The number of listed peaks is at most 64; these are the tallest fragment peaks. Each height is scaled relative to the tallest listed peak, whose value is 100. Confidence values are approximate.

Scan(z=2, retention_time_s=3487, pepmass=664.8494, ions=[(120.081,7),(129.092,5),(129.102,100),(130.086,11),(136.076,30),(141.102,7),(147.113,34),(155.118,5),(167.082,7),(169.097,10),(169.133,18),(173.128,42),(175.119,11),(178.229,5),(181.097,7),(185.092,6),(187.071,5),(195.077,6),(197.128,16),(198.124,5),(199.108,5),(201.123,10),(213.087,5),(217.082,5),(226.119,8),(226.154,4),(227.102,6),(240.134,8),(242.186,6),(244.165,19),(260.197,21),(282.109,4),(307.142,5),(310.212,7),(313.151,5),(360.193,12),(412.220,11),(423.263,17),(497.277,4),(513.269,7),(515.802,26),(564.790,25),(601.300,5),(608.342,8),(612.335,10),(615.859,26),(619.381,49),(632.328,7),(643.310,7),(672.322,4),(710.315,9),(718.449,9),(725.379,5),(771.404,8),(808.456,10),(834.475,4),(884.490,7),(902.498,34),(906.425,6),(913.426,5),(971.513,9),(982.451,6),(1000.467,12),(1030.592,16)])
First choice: SIKS(ph)DVPVYLK
Certainty: high
Molecular formula: C58H98N13O20P
Calculated monoisotopic mass: 1327.6789 Da
Error: +4.0 ppm
Share of listed intensity explained: 70%
Backbone bonds with an ion: 7 of 10
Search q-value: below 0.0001
Protein: Centrosomal protein of 170 kDa (Cep170, Q6A065)
Species: Mus musculus
Precursor neutral mass: 1327.684 Da
Order not shown by the fragments: S1-I2, S4-D5, P7-V8
Ions assigned: y1 = 147.11 | y2 = 260.20 | y3 = 423.26 | y5 = 619.38 | y6 = 718.45 | y8 = 1000.47 | y9 2+ = 564.79 | b2 = 201.12 | b6 = 710.32 | b8 = 906.43 | y1-H2O = 129.10 | y1-NH3 = 130.09 | y2-H2O = 242.19 | y8-H3PO4 = 902.50 | y8-H2O = 982.45 | y9-H3PO4 = 1030.59 | y9-H3PO4 2+ = 515.80 | b5-H3PO4 = 513.27 | b6-H3PO4 = 612.34 | b8-H3PO4 = 808.46 | b9-H3PO4 = 971.51 | a2 = 173.13 | prec-H3PO4 2+ = 615.86 | int(VP-CO) = 169.13 | int(VP) = 197.13 | int(PVY) = 360.19 | Y immonium = 136.08

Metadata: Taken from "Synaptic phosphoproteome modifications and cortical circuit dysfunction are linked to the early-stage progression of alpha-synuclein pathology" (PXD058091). In terms of species, the sample is from Mus musculus. Sample conditions: strain: C57; material: sensorimotor cortex homogenate; treatment: monomeric alpha-synuclein (control); time: 3 months post-injection; extract: phosphopeptide enrichment (PolyMAC). Protein cleavage by trypsin. Spectra were acquired by HCD fragmentation; the instrument was Orbitrap Fusion Lumos.